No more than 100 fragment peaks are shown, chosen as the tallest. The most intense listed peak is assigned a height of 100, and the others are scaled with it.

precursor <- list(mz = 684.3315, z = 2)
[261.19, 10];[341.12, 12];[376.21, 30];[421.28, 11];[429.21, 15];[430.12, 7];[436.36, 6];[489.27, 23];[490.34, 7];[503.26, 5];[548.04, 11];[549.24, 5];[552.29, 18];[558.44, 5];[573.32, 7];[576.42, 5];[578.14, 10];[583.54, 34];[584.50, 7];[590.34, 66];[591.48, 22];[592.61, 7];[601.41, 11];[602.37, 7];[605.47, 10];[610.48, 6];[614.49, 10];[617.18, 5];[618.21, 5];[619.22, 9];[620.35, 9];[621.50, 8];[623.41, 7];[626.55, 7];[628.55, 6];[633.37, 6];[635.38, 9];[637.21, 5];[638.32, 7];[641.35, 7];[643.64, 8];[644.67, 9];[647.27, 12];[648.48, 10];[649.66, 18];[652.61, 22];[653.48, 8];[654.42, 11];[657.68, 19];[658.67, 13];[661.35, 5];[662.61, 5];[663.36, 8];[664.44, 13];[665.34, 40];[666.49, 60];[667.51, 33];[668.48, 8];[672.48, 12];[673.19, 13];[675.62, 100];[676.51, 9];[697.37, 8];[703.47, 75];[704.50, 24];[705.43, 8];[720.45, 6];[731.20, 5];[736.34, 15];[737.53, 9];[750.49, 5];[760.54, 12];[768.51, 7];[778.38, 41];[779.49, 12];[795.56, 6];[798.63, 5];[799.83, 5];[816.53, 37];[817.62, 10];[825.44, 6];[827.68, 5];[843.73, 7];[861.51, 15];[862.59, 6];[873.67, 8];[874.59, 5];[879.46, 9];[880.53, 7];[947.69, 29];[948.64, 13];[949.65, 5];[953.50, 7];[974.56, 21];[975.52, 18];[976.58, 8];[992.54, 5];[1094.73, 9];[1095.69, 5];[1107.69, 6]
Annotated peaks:
mz,ion
261.19,y2
376.21,y3
421.28,b4
489.27,y4
490.34,y4 M+1
548.04,y9²⁺
552.29,b5
573.32,y5-NH3
583.54,y10²⁺
590.34,y5
591.48,y5 M+1
647.27,b6-H2O
665.34,b6
675.62,parent-H2O²⁺
703.47,y6
704.50,y6 M+1
778.38,b7
779.49,b7 M+1
816.53,y7
817.62,y7 M+1
861.51,b8-H2O
862.59,b8-H2O M+1
879.46,b8
947.69,y8
948.64,y8 M+1
974.56,b9-H2O
992.54,b9
1094.73,y9
1095.69,y9 M+1
1107.69,b10
Best hit: SDAM[+15.9949]MILTIDNK
Assignment confidence: 0.98
Elemental formula: C56H98N14O21S2
Error: +0.9 ppm
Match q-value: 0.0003
Residues whose order the peaks leave open: S1-D2, N11-K12

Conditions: The sample was obtained from Clostridioides difficile 050-P50-2011. Recorded for this sample: material: cells (cytoplasmic proteome); genotype: wild type; treatment: high iron; dose: 15 µM iron; time: exponential growth phase; medium: Clostridium difficile minimal medium (CDMM). Protease for the digest: trypsin. Mass spectrometer: LTQ Orbitrap Elite. Fragmentation method: CID. Fragment masses are of low resolution, good to about 0.5 m/z.